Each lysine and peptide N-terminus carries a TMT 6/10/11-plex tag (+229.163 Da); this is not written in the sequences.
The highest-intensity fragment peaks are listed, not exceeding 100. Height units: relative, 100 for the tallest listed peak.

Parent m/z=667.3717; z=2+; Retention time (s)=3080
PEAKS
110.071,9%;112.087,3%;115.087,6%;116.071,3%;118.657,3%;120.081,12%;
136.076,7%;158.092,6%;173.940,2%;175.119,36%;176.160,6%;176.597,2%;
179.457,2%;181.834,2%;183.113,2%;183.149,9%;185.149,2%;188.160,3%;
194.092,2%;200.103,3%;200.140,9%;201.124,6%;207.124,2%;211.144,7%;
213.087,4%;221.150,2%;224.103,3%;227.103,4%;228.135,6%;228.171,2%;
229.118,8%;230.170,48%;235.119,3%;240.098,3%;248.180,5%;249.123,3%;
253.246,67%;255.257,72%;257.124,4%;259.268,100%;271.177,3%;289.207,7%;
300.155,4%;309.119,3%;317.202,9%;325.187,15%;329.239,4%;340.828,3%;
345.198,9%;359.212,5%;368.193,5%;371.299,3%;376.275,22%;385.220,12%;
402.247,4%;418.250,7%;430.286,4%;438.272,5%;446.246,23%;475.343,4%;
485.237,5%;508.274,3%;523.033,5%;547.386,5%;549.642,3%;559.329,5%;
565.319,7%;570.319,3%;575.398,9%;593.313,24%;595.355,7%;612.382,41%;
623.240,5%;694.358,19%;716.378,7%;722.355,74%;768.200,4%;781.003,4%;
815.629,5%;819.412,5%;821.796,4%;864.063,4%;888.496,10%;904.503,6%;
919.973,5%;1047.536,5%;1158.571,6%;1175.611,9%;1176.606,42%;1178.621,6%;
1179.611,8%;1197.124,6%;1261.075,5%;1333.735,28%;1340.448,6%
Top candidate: SEFEPINLR
Match probability: 0.99
Formula: C57[13C]4H97N14[15N]O18
Calculated mass: 1332.7241 Da
Error: +3.6 ppm
Share of listed intensity explained: 40%
Bond coverage: 7 of 8
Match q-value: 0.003
Termini: one end was not made by the enzyme
Identified fragments: 175.119 (y1); 402.247 (y3); 612.382 (y5); 888.496 (y7); 317.202 (b1); 446.246 (b2); 593.313 (b3); 722.355 (b4); 819.412 (b5); 158.092 (y1-NH3); 271.177 (y2-NH3); 385.220 (y3-NH3); 595.355 (y5-NH3); 289.207 (a1); 418.250 (a2); 565.319 (a3); 694.358 (a4); 1333.735 (precursor); 325.187 (int. PIN); 438.272 (int. PINL); 112.087 (immonium R-NH3); 120.081 (immonium F); 230.170 (whole tag)

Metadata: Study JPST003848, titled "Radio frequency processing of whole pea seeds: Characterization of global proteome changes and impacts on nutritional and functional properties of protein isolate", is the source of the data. This sample is of Lathyrus oleraceus subsp. oleraceus origin. Sample conditions: material: seed protein isolate. Enzyme used for proteolysis: trypsin. The data come from Q Exactive.